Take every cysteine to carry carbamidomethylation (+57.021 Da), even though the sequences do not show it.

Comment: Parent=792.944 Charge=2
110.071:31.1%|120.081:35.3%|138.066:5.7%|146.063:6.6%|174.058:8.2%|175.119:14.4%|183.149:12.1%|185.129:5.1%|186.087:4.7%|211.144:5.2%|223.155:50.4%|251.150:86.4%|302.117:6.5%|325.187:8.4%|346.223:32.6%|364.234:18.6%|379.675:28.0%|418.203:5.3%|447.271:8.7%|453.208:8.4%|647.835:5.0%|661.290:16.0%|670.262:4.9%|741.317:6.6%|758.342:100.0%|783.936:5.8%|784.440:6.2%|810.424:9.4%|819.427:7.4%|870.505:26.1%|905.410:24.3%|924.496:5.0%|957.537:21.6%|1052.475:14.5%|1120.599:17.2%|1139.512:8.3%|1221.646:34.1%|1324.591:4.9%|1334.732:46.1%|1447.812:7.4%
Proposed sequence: HLITYSPTISPSLR
Match confidence: firm, 99%
Modifications: none
Formula: C72H117N19O21
Monoisotopic mass: 1583.8671 Da
Share of listed intensity explained: 54%
Bond coverage: 7 of 13
From protein: Ser thr protein phosphatase (A0A0F7SMR3)
Taxon: Phaffia rhodozyma
Order not shown by the fragments: P7-L13
Fragment assignments: 251.150 b2, 223.155 a2, 1334.732 y12, 1221.646 y11, 346.223 b3-H2O, 110.071 immonium H, 870.505 y8, 957.537 y9, 364.234 b3, 1120.599 y10, 175.119 y1, 447.271 b4-H2O, 1447.812 y13, 784.440 p-H2O(2+) M+1, 783.936 p-H2O(2+)

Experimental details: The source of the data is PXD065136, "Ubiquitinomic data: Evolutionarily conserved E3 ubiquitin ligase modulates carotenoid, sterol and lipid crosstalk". Sample source (organism): Phaffia rhodozyma. Experimental condition: strain: CBS 6938; material: cells; time: 12 h culture; extract: K-ε-GG ubiquitin remnant peptide enrichment. The protease used was trypsin. How were the spectra acquired? On Q Exactive HF-X, using HCD.